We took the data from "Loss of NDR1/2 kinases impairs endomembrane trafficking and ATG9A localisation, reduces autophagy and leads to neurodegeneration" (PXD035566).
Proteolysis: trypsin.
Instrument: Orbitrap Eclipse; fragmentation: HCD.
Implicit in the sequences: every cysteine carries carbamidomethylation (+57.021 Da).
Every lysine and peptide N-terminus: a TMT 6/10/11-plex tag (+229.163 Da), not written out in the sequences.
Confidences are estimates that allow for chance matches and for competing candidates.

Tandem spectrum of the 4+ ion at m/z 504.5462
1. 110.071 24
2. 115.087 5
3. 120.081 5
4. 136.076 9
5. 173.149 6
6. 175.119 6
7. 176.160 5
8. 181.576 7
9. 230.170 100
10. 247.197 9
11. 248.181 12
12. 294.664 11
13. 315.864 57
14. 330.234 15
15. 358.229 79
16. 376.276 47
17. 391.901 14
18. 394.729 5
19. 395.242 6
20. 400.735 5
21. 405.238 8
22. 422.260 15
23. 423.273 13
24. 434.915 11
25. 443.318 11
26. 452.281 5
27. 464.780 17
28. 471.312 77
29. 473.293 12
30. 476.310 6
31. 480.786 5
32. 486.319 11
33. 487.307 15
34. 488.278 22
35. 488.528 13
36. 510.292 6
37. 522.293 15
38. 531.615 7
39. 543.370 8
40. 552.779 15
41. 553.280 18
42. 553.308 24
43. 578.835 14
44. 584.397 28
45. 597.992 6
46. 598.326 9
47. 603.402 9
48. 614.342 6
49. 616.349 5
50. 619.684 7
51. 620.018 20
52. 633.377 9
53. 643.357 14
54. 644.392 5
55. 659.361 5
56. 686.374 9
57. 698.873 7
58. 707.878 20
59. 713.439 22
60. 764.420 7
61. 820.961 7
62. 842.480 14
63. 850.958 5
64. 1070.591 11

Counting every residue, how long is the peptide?
12 residues.

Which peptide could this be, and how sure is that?
QLLEELDRRQEK (confident)

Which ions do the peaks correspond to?
230.170 is tag ion, 315.864 is y(5)+++, 330.234 is a(1), 358.229 is b(1), 376.276 is y(1), 391.901 is y(7)+++, 395.242 is y(4)++, 434.915 is y(8)+++, 443.318 is a(2), 464.780 is y(5)-NH3++, 471.312 is b(2), 473.293 is y(5)++, 487.307 is y(2)-H2O, 522.293 is y(6)-NH3++, 578.835 is y(7)-NH3++, 584.397 is b(3), 616.349 is y(3)-NH3, 633.377 is y(3), 643.357 is y(8)-NH3++, 707.878 is y(9)-NH3++, 713.439 is b(4), 764.420 is y(10)-NH3++, 820.961 is y(11)-NH3++, 842.480 is b(5), 1070.591 is b(7)